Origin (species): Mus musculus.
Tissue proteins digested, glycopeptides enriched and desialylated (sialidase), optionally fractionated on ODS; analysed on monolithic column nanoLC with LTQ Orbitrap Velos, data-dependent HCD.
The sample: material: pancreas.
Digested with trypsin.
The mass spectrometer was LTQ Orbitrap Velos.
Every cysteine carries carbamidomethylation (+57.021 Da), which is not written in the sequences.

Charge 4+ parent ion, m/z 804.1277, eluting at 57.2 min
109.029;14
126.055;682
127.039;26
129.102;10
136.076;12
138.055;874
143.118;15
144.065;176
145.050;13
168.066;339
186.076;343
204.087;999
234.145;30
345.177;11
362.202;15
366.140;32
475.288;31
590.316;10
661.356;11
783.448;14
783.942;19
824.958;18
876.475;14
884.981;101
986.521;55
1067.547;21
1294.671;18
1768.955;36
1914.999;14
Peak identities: 129.10 (y1-H2O), 138.06 (HexNAc fragment oxonium), 144.07 (HexNAc fragment oxonium), 168.07 (HexNAc-2H2O oxonium), 186.08 (HexNAc-H2O oxonium), 204.09 (HexNAc oxonium), 234.15 (y2), 345.18 (y3-NH3), 362.20 (y3), 366.14 (HexHexNAc oxonium), 475.29 (y4), 590.32 (y5), 661.36 (y6), 783.45 (Y0^2+), 884.98 (Y1^2+), 986.52 (Y2^2+), 1067.55 (Y3^2+), 1768.96 (Y1), 1915.00 (Y1+Fuc)
Best candidate: LHRLN[Glycan:HexNAc5Hex3Fuc1]ASIADLQSK [probable]
Modifications: an N-glycan of composition HexNAc5Hex3Fuc1 on N5 | Error: -0.0 ppm | Bonds covered: 5 of 13 | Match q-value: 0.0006 | Neutral mass: 3212.482 Da | Order not fixed by the main ion series: L1-I8, S13-K14